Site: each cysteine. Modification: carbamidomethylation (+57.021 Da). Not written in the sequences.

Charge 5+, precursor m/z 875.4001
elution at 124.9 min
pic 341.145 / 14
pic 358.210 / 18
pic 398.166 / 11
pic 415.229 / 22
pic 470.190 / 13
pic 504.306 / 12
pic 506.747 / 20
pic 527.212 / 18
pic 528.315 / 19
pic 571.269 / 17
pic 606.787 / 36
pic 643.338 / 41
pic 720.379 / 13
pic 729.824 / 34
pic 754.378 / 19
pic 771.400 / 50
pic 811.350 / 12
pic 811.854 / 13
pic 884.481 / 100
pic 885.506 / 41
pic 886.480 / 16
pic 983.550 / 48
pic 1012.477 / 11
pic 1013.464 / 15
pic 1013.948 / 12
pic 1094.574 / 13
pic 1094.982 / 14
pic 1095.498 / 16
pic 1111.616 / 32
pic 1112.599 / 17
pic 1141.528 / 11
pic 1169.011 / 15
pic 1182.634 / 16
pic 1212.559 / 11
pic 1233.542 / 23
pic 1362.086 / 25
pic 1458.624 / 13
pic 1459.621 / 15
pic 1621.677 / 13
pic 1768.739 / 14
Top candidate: RLPHTDYEEAMDYFKEYFEEAGPENEAQVIQDLGNPK (strong)
Elemental formula: C194H282N48O66S
Precursor error: -6.1 ppm
Cleavages seen: 19 of 36
Source protein: DUF1700 domain-containing protein (IGS65_000255, A0AAX1K2G3)
Position in protein: 16-52
Identified fragments:
| m/z | ion |
|---|---|
| 341.145 | PEN internal |
| 358.210 | y3 |
| 398.166 | GPEN internal |
| 415.229 | y4 |
| 470.190 | PENE internal |
| 504.306 | b4 |
| 506.747 | b8^2+ |
| 528.315 | y5 |
| 571.269 | b9^2+ |
| 606.787 | b10^2+ |
| 643.338 | y6 |
| 720.379 | b6 |
| 729.824 | b12^2+ |
| 754.378 | y7-17 |
| 771.400 | y7 |
| 811.350 | b13^2+ |
| 811.854 | b13^2+ isotope |
| 884.481 | y8 |
| 983.550 | y9 |
| 1012.477 | b8 |
| 1013.464 | b16^2+ |
| 1094.574 | y10-17 |
| 1094.982 | b17^2+ |
| 1111.616 | y10 |
| 1141.528 | b9 |
| 1182.634 | y11 |
| 1212.559 | b10 |
| 1458.624 | b12 |
| 1459.621 | b12 isotope |
| 1621.677 | b13 |
| 1768.739 | b14 |

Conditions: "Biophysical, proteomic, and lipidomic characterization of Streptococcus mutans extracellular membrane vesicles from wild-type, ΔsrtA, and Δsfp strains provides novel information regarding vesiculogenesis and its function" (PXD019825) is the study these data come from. The material is from Streptococcus mutans serotype C. Conditions of this sample: material: cytoplasmic membrane; medium: Terleckyj defined medium; genotype: srtA deletion. Digest: trypsin. Measured on Q Exactive HF.